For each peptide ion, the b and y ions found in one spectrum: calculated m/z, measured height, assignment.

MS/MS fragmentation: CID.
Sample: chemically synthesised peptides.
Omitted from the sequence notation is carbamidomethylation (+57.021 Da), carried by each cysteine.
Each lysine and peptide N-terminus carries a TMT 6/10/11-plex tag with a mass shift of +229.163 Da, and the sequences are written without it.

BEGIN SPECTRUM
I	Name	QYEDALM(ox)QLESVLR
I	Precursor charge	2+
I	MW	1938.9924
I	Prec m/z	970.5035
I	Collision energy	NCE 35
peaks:
358.229(130) (b1+)
387.271(10) (y3+)
474.303(210) (y4+)
521.292(80) (b2+)
603.346(70) (y5+)
650.335(190) (b3+)
716.430(60) (y6+)
765.362(999) (b4+)
836.399(140) (b5+)
844.489(80) (y7+)
949.483(250) (b6+)
991.524(50) (y8+)
1096.518(70) (b7+)
1104.608(40) (y9+)
1175.645(500) (y10+)
1224.577(50) (b8+)
1290.672(120) (y11+)
1337.661(60) (b9+)
1419.715(60) (y12+)
1466.703(130) (b10+)
1553.735(20) (b11+)
1582.778(140) (y13+)
1652.804(20) (b12+)
1765.888(70) (b13+)
END SPECTRUM

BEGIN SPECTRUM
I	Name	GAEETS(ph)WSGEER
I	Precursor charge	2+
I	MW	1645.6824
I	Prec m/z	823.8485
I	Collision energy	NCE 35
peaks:
287.192(80) (b1+)
304.162(330) (y2+)
358.229(80) (b2+)
382.172(10) (y6++)
433.204(90) (y3+)
465.671(20) (y7++)
487.271(290) (b3+)
490.226(200) (y4+)
516.195(40) (y8++)
577.258(380) (y5+)
580.716(190) (y9++)
616.314(380) (b4+)
645.238(230) (y10++)
680.756(40) (y11++)
717.362(200) (b5+)
763.337(999) (y6+)
884.360(20) (b6+)
930.335(110) (y7+)
1031.383(100) (y8+)
1070.439(40) (b7+)
1157.471(60) (b8+)
1160.426(20) (y9+)
1214.493(40) (b9+)
1289.468(30) (y10+)
1343.535(140) (b10+)
1360.505(20) (y11+)
1472.578(190) (b11+)
END SPECTRUM

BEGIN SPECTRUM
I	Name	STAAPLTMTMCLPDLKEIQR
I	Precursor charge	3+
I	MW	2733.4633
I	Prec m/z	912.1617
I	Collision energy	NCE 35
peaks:
317.202(83) (b1+)
416.262(125) (y3+)
418.250(166) (b2+)
451.785(42) (y5++)
489.287(375) (b3+)
508.327(999) (y6++)
545.304(125) (y4+)
560.324(874) (b4+)
565.840(42) (y7++)
614.367(458) (y8++)
657.377(42) (b5+)
670.909(208) (y9++)
750.924(208) (y10++)
770.461(375) (b6+)
816.444(166) (y11++)
866.968(208) (y12++)
871.509(583) (b7+)
902.562(291) (y5+)
932.488(125) (y13++)
983.012(166) (y14++)
1002.549(250) (b8+)
1015.646(291) (y6+)
1039.554(125) (y15++)
1088.080(416) (y16++)
1095.590(83) (b16++)
1103.597(291) (b9+)
1123.599(333) (y17++)
1130.673(125) (y7+)
1159.118(166) (y18++)
1160.112(291) (b17++)
1209.641(166) (y19++)
1216.654(83) (b18++)
1227.726(999) (y8+)
1234.637(208) (b10+)
1280.683(333) (b19++)
1340.810(125) (y9+)
1394.668(83) (b11+)
1500.841(125) (y10+)
1507.752(83) (b12+)
1631.881(83) (y11+)
1719.832(125) (b14+)
1732.929(42) (y12+)
END SPECTRUM

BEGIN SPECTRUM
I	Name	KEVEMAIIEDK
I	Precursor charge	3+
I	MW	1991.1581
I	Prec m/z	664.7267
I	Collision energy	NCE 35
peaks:
358.739(80) (b2++)
367.218(20) (y4++)
376.276(390) (y1+)
408.273(80) (b3++)
423.760(60) (y5++)
459.279(20) (y6++)
472.794(230) (b4++)
491.303(230) (y2+)
524.799(30) (y7++)
538.315(210) (b5++)
573.833(999) (b6++)
587.428(30) (b1+)
589.320(10) (y8++)
620.345(370) (y3+)
630.375(999) (b7++)
638.855(30) (y9++)
686.917(210) (b8++)
703.376(10) (y10++)
733.429(390) (y4+)
751.439(260) (b9++)
808.952(250) (b10++)
815.539(20) (b3+)
846.513(170) (y5+)
917.551(300) (y6+)
944.582(20) (b4+)
1048.591(30) (y7+)
1146.659(40) (b6+)
1177.634(10) (y8+)
1259.743(30) (b7+)
1276.702(10) (y9+)
END SPECTRUM

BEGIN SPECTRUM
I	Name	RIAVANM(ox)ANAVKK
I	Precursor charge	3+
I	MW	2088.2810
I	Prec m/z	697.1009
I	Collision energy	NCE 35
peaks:
376.276(845) (y1+)
386.271(307) (b1+)
416.805(307) (y3++)
427.774(154) (b6++)
452.323(999) (y4++)
499.355(77) (b2+)
501.292(230) (b7++)
509.345(307) (y5++)
536.810(154) (b8++)
544.863(307) (y6++)
570.393(77) (b3+)
593.832(461) (b9++)
618.381(384) (y7++)
629.350(461) (b10++)
678.885(692) (b11++)
733.534(768) (y2+)
740.498(77) (b5+)
760.455(77) (y10++)
795.974(154) (y11++)
832.602(384) (y3+)
852.516(615) (y12++)
854.541(154) (b6+)
857.514(538) (b12++)
903.639(307) (y4+)
1017.682(307) (y5+)
1088.719(77) (y6+)
1235.755(77) (y7+)
END SPECTRUM

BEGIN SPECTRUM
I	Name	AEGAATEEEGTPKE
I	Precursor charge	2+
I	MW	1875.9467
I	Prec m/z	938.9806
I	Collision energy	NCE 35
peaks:
301.207(60) (b1+)
430.250(250) (b2+)
487.271(160) (b3+)
505.318(50) (y2+)
558.308(290) (b4+)
602.371(999) (y3+)
629.346(270) (b5+)
703.419(110) (y4+)
730.393(150) (b6+)
760.440(460) (y5+)
859.436(310) (b7+)
865.454(619) (b13++)
889.483(220) (y6+)
988.478(330) (b8+)
1018.525(230) (y7+)
1117.521(440) (b9+)
1147.568(140) (y8+)
1174.542(150) (b10+)
1248.616(270) (y9+)
1275.590(460) (b11+)
1319.653(180) (y10+)
1372.643(20) (b12+)
1390.690(70) (y11+)
1447.711(210) (y12+)
1576.754(70) (y13+)
END SPECTRUM